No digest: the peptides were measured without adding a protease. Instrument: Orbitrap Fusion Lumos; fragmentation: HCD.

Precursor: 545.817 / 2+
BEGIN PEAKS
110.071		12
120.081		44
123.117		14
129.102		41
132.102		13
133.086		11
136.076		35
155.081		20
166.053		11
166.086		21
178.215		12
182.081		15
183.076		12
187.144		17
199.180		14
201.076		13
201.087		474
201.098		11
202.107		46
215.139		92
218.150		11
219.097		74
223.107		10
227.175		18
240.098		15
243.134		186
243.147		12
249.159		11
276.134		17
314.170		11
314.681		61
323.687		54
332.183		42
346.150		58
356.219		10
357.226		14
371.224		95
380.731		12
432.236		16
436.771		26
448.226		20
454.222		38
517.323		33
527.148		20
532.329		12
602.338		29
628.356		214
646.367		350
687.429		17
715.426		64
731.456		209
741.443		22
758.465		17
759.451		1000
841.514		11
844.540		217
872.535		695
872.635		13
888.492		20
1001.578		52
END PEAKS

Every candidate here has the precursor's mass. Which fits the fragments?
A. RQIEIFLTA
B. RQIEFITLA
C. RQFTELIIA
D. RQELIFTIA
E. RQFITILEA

Result: E, RQFITILEA. The counts of b and y ions that match are 1 for A, 2 for B, 3 for C, 2 for D and 9 for E.

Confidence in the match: almost certain, 99%
Explained peaks: y2 219.097, y3 332.183, b3 432.236, b5 646.367, b5++ 323.687, b6 759.451, b7 872.535, b7++ 436.771, b8 1001.578, y2-H2O 201.087, y3-H2O 314.170, b5-H2O 628.356, b5-H2O++ 314.681, b6-H2O 741.443, b6-H2O++ 371.224, a6 731.456, a7 844.540, internal-IT-CO 187.144, internal-IL-CO 199.180, internal-IT 215.139, internal-IL 227.175, internal-LE 243.134, internal-QF 276.134, internal-ILE 356.219, immonium F 120.081